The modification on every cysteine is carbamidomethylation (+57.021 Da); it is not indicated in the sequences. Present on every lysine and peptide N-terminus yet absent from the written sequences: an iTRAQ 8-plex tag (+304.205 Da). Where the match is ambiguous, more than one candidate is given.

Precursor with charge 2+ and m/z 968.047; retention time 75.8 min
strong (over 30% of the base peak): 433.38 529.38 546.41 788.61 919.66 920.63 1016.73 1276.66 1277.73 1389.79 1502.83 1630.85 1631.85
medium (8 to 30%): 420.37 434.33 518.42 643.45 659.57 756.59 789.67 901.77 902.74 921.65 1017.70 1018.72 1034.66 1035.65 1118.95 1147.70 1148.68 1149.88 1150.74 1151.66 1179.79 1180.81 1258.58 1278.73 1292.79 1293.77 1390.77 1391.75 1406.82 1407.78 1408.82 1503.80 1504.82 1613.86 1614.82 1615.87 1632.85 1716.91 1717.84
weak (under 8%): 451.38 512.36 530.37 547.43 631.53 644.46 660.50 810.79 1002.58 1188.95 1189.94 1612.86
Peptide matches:
1) QLIELDYLNPGSIR (99%)
Chemical formula: C80[13C]7H143N22[15N]O26
Bond coverage: 9 of 13
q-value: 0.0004
Measured neutral mass: 1934.079 Da
Ions assigned: 433.38 = b1 | 434.33 = b1 13C | 451.38 = y8-H2O++ | 512.36 = y5-NH3 | 518.42 = a2 | 529.38 = y5 | 530.37 = y5 13C | 546.41 = b2 | 547.43 = b2 13C | 631.53 = a3 | 643.45 = y6 | 644.46 = y6 13C | 659.57 = b3 | 660.50 = b3 13C | 756.59 = y7 | 788.61 = b4 | 789.67 = b4 13C | 901.77 = b5 | 902.74 = b5 13C | 919.66 = y8 | 920.63 = y8 13C | 1016.73 = b6 | 1017.70 = b6 13C | 1034.66 = y9 | 1035.65 = y9 13C | 1147.70 = y10 | 1148.68 = y10 13C | 1179.79 = b7 | 1180.81 = b7 13C | 1276.66 = y11 | 1277.73 = y11 13C | 1292.79 = b8 | 1293.77 = b8 13C | 1389.79 = y12 | 1390.77 = y12 13C | 1406.82 = b9 | 1407.78 = b9 13C | 1502.83 = y13 | 1630.85 = b12-NH3 | 1631.85 = b12-NH3 13C

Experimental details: The sample was obtained from Rattus rattus. The enzyme used for digestion was trypsin. Data were collected with CID fragmentation on LTQ Orbitrap Velos. Fragments were measured at unit resolution, so match them within 0.5 m/z.